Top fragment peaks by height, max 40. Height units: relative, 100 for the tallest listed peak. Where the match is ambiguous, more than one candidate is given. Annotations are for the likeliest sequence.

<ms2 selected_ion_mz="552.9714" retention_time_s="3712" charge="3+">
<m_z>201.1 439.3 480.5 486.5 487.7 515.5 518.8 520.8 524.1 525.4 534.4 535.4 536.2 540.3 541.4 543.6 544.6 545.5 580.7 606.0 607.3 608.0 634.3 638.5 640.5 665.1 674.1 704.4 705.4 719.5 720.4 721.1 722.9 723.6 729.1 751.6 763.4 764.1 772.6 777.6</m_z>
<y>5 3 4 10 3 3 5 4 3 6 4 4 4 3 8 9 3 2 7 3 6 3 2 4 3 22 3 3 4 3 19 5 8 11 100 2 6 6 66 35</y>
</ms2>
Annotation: [(525.4, "y4"), (638.5, "y5"), (751.6, "y6"), (665.1, "y11++"), (729.1, "y12++"), (486.5, "y12+++"), (772.6, "y13++"), (201.1, "b2"), (720.4, "y12-NH3++ or y12-H2O++")]
Leading candidate: LSQDYEVALLQHLK
How sure: 99%
Other possibilities: n/a
PTMs: none | Elemental formula: C75H121N19O23 | Error: +2.5 ppm | Cleavages seen: 6 of 13 | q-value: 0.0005 | Neutral mass: 1655.892 Da

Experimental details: Sample source (organism): Magallana gigas. Gill mitochondria isolated; total proteins separated by 1D PAGE and in-gel trypsin digested (LTQ Orbitrap Classic), or phosphoproteins enriched with Pro-Q Diamond, short 1D PAGE cleanup, in-gel digestion, StageTips; C18 nanoLC, data-dependent CID MS/MS on LTQ Orbitrap Velos. Experimental condition: material: gill mitochondria. Enzyme used for proteolysis: trypsin. The spectra were recorded with CID fragmentation. Low-resolution MS/MS; allow 0.5 m/z on fragment masses.